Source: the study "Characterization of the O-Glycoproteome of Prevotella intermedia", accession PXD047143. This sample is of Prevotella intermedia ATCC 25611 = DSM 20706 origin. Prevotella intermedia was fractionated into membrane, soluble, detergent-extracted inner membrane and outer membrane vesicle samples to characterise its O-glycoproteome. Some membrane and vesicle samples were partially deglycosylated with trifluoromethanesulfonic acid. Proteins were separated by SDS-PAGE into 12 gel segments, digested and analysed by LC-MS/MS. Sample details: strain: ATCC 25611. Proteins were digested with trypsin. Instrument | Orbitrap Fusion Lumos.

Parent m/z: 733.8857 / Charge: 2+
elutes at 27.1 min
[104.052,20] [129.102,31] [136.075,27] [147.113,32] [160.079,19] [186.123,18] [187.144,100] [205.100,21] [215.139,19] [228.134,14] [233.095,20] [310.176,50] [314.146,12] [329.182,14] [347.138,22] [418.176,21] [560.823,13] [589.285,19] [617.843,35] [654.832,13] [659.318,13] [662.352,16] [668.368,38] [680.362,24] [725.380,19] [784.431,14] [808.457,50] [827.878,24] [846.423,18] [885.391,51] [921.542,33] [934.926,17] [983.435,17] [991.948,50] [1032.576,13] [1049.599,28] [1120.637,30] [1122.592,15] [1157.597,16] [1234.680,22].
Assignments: y(1) at 147.113, y(2) at 310.176, y(5) at 680.362, y(6) at 808.457, y(7) at 921.542, y(8) at 1049.599, y(9) at 1120.637, y(9)^2+ at 560.823, y(10) at 1234.680, y(10)^2+ at 617.843, y(11)^2+ at 668.368, b(2) at 233.095, b(3) at 347.138, b(4) at 418.176, b(6) at 659.318, b(10) at 1157.597, y(1)-H2O at 129.102, y(5)-H2O at 662.352, y(8)-NH3 at 1032.576, a(2) at 205.100, parent-NH3^2+ at 725.380, internal NAQ at 314.146, Imm-M at 104.052, Imm-Y at 136.075
Peptide: MTNAQIKQELYK
Confidence: 0.99
PTMs: none
Precursor error: -2.1 ppm
Measured neutral mass: 1465.757 Da